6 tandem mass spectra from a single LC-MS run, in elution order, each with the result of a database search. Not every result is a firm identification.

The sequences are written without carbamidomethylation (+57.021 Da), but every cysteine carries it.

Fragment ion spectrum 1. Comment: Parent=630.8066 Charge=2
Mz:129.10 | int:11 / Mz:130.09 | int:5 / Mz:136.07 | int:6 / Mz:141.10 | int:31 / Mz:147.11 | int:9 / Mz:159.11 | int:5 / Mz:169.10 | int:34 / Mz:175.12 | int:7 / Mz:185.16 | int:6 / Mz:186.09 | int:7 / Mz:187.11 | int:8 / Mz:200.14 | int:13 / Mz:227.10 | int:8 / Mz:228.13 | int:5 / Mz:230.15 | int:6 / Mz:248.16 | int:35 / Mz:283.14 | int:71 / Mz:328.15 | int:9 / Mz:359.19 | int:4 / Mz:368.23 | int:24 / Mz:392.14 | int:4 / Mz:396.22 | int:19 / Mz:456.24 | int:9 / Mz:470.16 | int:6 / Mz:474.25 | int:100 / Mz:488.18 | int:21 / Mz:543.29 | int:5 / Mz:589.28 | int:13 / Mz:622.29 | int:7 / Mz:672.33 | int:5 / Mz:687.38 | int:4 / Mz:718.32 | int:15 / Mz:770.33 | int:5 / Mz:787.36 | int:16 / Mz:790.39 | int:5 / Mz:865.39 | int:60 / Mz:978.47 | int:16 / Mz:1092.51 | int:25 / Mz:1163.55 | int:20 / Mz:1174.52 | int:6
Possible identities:
1. PANIFEDPETK [near certain, 99%]
Mods: none; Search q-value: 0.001
Matched peaks:
Mz:129.10 | int:11 | label:y1-H2O / Mz:130.09 | int:5 | label:y1-NH3 / Mz:136.07 | int:6 | label:? / Mz:141.10 | int:31 | label:a2 / Mz:147.11 | int:9 | label:y1 / Mz:159.11 | int:5 | label:? / Mz:169.10 | int:34 | label:b2 / Mz:175.12 | int:7 | label:? / Mz:185.16 | int:6 | label:? / Mz:186.09 | int:7 | label:internal AN / Mz:187.11 | int:8 | label:? / Mz:200.14 | int:13 | label:internal NI-CO / Mz:227.10 | int:8 | label:internal PE / Mz:228.13 | int:5 | label:internal NI / Mz:230.15 | int:6 | label:y2-H2O / Mz:248.16 | int:35 | label:y2 / Mz:283.14 | int:71 | label:b3 / Mz:328.15 | int:9 | label:internal PET / Mz:359.19 | int:4 | label:y3-H2O / Mz:368.23 | int:24 | label:a4 / Mz:392.14 | int:4 | label:internal FED / Mz:396.22 | int:19 | label:b4 / Mz:456.24 | int:9 | label:y4-H2O / Mz:470.16 | int:6 | label:? / Mz:474.25 | int:100 | label:y4 / Mz:488.18 | int:21 | label:? / Mz:543.29 | int:5 | label:b5 / Mz:589.28 | int:13 | label:y5 / Mz:622.29 | int:7 | label:precursor-NH3^2+ / Mz:672.33 | int:5 | label:b6 / Mz:687.38 | int:4 | label:? / Mz:718.32 | int:15 | label:y6 / Mz:770.33 | int:5 | label:b7-NH3 / Mz:787.36 | int:16 | label:b7 / Mz:790.39 | int:5 | label:? / Mz:865.39 | int:60 | label:y7 / Mz:978.47 | int:16 | label:y8 / Mz:1092.51 | int:25 | label:y9 / Mz:1163.55 | int:20 | label:y10 / Mz:1174.52 | int:6 | label:?

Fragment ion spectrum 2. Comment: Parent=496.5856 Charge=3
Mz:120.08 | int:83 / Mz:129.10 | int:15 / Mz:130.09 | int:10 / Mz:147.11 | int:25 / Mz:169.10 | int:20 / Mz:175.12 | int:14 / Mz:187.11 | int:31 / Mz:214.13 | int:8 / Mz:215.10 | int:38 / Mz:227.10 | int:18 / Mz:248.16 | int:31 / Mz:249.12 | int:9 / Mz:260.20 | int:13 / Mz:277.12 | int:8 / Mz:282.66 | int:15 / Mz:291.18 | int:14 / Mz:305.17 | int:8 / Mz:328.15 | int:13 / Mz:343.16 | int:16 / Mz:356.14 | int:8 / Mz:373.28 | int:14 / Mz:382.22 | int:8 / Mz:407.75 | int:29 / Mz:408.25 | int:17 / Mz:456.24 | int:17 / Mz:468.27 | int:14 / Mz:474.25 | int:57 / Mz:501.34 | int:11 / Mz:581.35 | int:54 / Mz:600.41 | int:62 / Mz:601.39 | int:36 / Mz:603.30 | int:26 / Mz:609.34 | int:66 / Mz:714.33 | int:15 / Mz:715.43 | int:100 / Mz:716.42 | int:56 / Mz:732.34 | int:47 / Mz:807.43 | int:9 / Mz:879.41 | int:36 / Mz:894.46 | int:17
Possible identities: none found

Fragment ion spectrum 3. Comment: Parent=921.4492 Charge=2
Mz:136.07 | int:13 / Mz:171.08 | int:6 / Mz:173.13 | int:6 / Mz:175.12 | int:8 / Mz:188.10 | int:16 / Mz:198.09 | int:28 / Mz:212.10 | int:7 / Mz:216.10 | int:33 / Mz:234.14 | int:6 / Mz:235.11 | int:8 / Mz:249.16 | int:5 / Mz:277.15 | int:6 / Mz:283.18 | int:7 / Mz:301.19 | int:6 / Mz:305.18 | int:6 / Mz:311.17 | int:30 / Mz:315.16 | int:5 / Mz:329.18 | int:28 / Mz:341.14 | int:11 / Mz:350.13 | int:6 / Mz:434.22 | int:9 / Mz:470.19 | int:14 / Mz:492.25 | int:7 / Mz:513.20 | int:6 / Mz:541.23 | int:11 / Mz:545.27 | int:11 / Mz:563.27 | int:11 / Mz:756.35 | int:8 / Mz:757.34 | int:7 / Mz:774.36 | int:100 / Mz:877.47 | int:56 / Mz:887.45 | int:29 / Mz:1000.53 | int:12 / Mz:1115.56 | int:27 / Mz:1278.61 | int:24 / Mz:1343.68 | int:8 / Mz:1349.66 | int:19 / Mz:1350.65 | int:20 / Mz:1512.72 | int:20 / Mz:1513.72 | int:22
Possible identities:
1. NTIYAYDILPNEEASK at M+1 [near certain, 99%]
Mods: none; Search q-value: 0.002
Matched peaks:
Mz:136.07 | int:13 | label:imm Y / Mz:171.08 | int:6 | label:? / Mz:173.13 | int:6 | label:? / Mz:175.12 | int:8 | label:? / Mz:188.10 | int:16 | label:a2 / Mz:198.09 | int:28 | label:b2-H2O / Mz:212.10 | int:7 | label:internal PN / Mz:216.10 | int:33 | label:b2 / Mz:234.14 | int:6 | label:y2 / Mz:235.11 | int:8 | label:internal YA / Mz:249.16 | int:5 | label:internal IY-CO / Mz:277.15 | int:6 | label:internal IY / Mz:283.18 | int:7 | label:? / Mz:301.19 | int:6 | label:a3 / Mz:305.18 | int:6 | label:y3 / Mz:311.17 | int:30 | label:b3-H2O / Mz:315.16 | int:5 | label:? / Mz:329.18 | int:28 | label:b3 / Mz:341.14 | int:11 | label:internal PNE / Mz:350.13 | int:6 | label:internal AYD / Mz:434.22 | int:9 | label:y4 / Mz:470.19 | int:14 | label:internal PNEE / Mz:492.25 | int:7 | label:b4 / Mz:513.20 | int:6 | label:internal YAYD / Mz:541.23 | int:11 | label:internal PNEEA / Mz:545.27 | int:11 | label:b5-H2O / Mz:563.27 | int:11 | label:? / Mz:756.35 | int:8 | label:y7-H2O / Mz:757.34 | int:7 | label:y7-NH3 / Mz:774.36 | int:100 | label:y7 / Mz:877.47 | int:56 | label:? / Mz:887.45 | int:29 | label:y8 / Mz:1000.53 | int:12 | label:y9 / Mz:1115.56 | int:27 | label:y10 / Mz:1278.61 | int:24 | label:? / Mz:1343.68 | int:8 | label:? / Mz:1349.66 | int:19 | label:y12 / Mz:1350.65 | int:20 | label:y12 isotope / Mz:1512.72 | int:20 | label:y13 / Mz:1513.72 | int:22 | label:y13 isotope

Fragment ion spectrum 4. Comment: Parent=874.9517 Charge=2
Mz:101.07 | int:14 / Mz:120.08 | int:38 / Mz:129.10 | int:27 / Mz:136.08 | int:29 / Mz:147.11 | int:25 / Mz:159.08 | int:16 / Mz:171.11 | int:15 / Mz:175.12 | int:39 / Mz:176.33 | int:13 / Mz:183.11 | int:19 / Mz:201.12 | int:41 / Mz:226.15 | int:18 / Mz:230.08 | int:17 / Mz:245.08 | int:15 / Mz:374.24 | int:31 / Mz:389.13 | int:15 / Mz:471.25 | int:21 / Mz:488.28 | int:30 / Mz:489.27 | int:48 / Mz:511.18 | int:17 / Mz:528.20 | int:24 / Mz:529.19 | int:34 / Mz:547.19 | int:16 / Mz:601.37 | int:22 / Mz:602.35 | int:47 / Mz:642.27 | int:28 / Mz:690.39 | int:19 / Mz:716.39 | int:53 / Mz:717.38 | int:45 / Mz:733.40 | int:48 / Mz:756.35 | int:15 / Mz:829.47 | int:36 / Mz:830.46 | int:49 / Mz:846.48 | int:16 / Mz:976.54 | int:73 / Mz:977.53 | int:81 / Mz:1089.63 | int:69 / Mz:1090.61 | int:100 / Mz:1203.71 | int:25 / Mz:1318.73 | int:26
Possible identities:
1. TGNGTDILFLDIN[Deamidated]NIK [very likely, 90%]
Mods: deamidation on N13; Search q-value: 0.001
Matched peaks:
Mz:101.07 | int:14 | label:? / Mz:120.08 | int:38 | label:imm F / Mz:129.10 | int:27 | label:y1-H2O / Mz:136.08 | int:29 | label:? / Mz:147.11 | int:25 | label:y1 / Mz:159.08 | int:16 | label:b2 / Mz:171.11 | int:15 | label:? / Mz:175.12 | int:39 | label:? / Mz:176.33 | int:13 | label:? / Mz:183.11 | int:19 | label:? / Mz:201.12 | int:41 | label:? / Mz:226.15 | int:18 | label:? / Mz:230.08 | int:17 | label:internal N[Deamidated]N / Mz:245.08 | int:15 | label:? / Mz:374.24 | int:31 | label:y3 / Mz:389.13 | int:15 | label:? / Mz:471.25 | int:21 | label:y4-H2O / Mz:488.28 | int:30 | label:? / Mz:489.27 | int:48 | label:y4 / Mz:511.18 | int:17 | label:? / Mz:528.20 | int:24 | label:b6-H2O / Mz:529.19 | int:34 | label:b6-NH3 / Mz:547.19 | int:16 | label:? / Mz:601.37 | int:22 | label:? / Mz:602.35 | int:47 | label:y5 / Mz:642.27 | int:28 | label:b7-NH3 / Mz:690.39 | int:19 | label:? / Mz:716.39 | int:53 | label:? / Mz:717.38 | int:45 | label:y6 / Mz:733.40 | int:48 | label:? / Mz:756.35 | int:15 | label:? / Mz:829.47 | int:36 | label:? / Mz:830.46 | int:49 | label:y7 / Mz:846.48 | int:16 | label:? / Mz:976.54 | int:73 | label:? / Mz:977.53 | int:81 | label:y8 / Mz:1089.63 | int:69 | label:? / Mz:1090.61 | int:100 | label:y9 / Mz:1203.71 | int:25 | label:y10 / Mz:1318.73 | int:26 | label:y11

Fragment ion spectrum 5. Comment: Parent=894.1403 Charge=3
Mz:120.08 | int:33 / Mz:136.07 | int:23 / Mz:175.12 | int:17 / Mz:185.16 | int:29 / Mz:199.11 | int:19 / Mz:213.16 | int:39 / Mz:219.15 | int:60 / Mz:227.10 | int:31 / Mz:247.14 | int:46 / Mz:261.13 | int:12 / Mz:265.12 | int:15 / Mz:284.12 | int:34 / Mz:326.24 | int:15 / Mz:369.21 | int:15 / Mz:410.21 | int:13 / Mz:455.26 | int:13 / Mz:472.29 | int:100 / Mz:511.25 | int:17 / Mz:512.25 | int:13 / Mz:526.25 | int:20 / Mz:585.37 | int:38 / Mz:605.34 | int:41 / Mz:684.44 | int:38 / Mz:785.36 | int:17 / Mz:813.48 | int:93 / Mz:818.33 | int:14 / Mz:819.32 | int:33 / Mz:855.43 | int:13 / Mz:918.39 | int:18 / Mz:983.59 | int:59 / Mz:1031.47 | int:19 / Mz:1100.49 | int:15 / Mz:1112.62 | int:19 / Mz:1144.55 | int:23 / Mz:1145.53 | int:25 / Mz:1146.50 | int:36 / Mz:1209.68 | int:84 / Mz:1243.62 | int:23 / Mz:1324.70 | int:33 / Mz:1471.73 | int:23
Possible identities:
1. VIIPQSN[Deamidated]FEDVIDPEGIEVIPVTR [toss-up, 45%]
2. VIIPQ[Deamidated]SNFEDVIDPEGIEVIPVTR [toss-up, 45%]
Matched peaks, taking the likeliest candidate:
Mz:120.08 | int:33 | label:imm F / Mz:136.07 | int:23 | label:? / Mz:175.12 | int:17 | label:y1 / Mz:185.16 | int:29 | label:a2 / Mz:199.11 | int:19 | label:internal PE-CO / Mz:213.16 | int:39 | label:b2 / Mz:219.15 | int:60 | label:? / Mz:227.10 | int:31 | label:internal PE / Mz:247.14 | int:46 | label:? / Mz:261.13 | int:12 | label:? / Mz:265.12 | int:15 | label:? / Mz:284.12 | int:34 | label:internal PEG / Mz:326.24 | int:15 | label:b3 / Mz:369.21 | int:15 | label:? / Mz:410.21 | int:13 | label:? / Mz:455.26 | int:13 | label:y4-NH3 / Mz:472.29 | int:100 | label:y4 / Mz:511.25 | int:17 | label:? / Mz:512.25 | int:13 | label:? / Mz:526.25 | int:20 | label:internal PEGIE / Mz:585.37 | int:38 | label:y5 / Mz:605.34 | int:41 | label:y11^2+ / Mz:684.44 | int:38 | label:y6 / Mz:785.36 | int:17 | label:? / Mz:813.48 | int:93 | label:y7 / Mz:818.33 | int:14 | label:? / Mz:819.32 | int:33 | label:? / Mz:855.43 | int:13 | label:? / Mz:918.39 | int:18 | label:? / Mz:983.59 | int:59 | label:y9 / Mz:1031.47 | int:19 | label:? / Mz:1100.49 | int:15 | label:? / Mz:1112.62 | int:19 | label:y10 / Mz:1144.55 | int:23 | label:b10 / Mz:1145.53 | int:25 | label:? / Mz:1146.50 | int:36 | label:? / Mz:1209.68 | int:84 | label:y11 / Mz:1243.62 | int:23 | label:b11 / Mz:1324.70 | int:33 | label:y12 / Mz:1471.73 | int:23 | label:b13

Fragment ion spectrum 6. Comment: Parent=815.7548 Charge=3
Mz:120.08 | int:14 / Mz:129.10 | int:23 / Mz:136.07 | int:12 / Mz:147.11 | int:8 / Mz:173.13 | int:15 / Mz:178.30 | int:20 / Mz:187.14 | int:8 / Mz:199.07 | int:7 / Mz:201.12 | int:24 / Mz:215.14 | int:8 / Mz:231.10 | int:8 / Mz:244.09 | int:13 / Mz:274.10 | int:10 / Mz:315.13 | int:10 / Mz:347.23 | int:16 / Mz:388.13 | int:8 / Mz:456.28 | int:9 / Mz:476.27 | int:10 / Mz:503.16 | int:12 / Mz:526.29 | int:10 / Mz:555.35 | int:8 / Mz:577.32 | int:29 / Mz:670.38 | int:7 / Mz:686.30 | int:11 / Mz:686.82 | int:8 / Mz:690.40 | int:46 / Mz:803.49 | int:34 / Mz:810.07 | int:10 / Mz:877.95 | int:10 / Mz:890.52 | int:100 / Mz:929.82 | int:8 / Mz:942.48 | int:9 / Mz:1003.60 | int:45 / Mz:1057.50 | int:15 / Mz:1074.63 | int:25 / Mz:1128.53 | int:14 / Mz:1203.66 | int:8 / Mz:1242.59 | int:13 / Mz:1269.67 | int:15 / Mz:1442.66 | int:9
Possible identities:
1. LKDVVDEE[Methyl]DANEAISIITESLK [toss-up, 45%]
2. LKDVVDE[Methyl]EDANEAISIITESLK [toss-up, 45%]
3. none of these [long shot, 10%]
Matched peaks, taking the likeliest candidate:
Mz:120.08 | int:14 | label:? / Mz:129.10 | int:23 | label:y1-H2O / Mz:136.07 | int:12 | label:? / Mz:147.11 | int:8 | label:y1 / Mz:173.13 | int:15 | label:internal IS-CO / Mz:178.30 | int:20 | label:? / Mz:187.14 | int:8 | label:internal IT-CO / Mz:199.07 | int:7 | label:? / Mz:201.12 | int:24 | label:internal IS / Mz:215.14 | int:8 | label:internal IT / Mz:231.10 | int:8 | label:internal TE / Mz:244.09 | int:13 | label:internal NE / Mz:274.10 | int:10 | label:? / Mz:315.13 | int:10 | label:internal ANE / Mz:347.23 | int:16 | label:y3 / Mz:388.13 | int:8 | label:internal DEE[Methyl] / Mz:456.28 | int:9 | label:b4 / Mz:476.27 | int:10 | label:y4 / Mz:503.16 | int:12 | label:internal DEE[Methyl]D / Mz:526.29 | int:10 | label:? / Mz:555.35 | int:8 | label:b5 / Mz:577.32 | int:29 | label:y5 / Mz:670.38 | int:7 | label:b6 / Mz:686.30 | int:11 | label:? / Mz:686.82 | int:8 | label:? / Mz:690.40 | int:46 | label:y6 / Mz:803.49 | int:34 | label:y7 / Mz:810.07 | int:10 | label:? / Mz:877.95 | int:10 | label:? / Mz:890.52 | int:100 | label:y8 / Mz:929.82 | int:8 | label:? / Mz:942.48 | int:9 | label:b8 / Mz:1003.60 | int:45 | label:y9 / Mz:1057.50 | int:15 | label:b9 / Mz:1074.63 | int:25 | label:y10 / Mz:1128.53 | int:14 | label:b10 / Mz:1203.66 | int:8 | label:? / Mz:1242.59 | int:13 | label:b11 / Mz:1269.67 | int:15 | label:? / Mz:1442.66 | int:9 | label:b13

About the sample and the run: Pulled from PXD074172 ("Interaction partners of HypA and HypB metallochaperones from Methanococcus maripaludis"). In terms of species, the sample is from Methanococcus maripaludis. The study identifies proteins that interact with the nickel metallochaperones HypA and HypB in the methanogen Methanococcus maripaludis. Strep-tagged HypA or HypB was overexpressed in M. maripaludis and affinity purified, and co-purifying proteins were identified by LC-MS/MS. Conditions of this sample: material: Strep-Tactin affinity-purified protein complexes. Digestion protease: trypsin. Analysis was carried out on Orbitrap Fusion Lumos.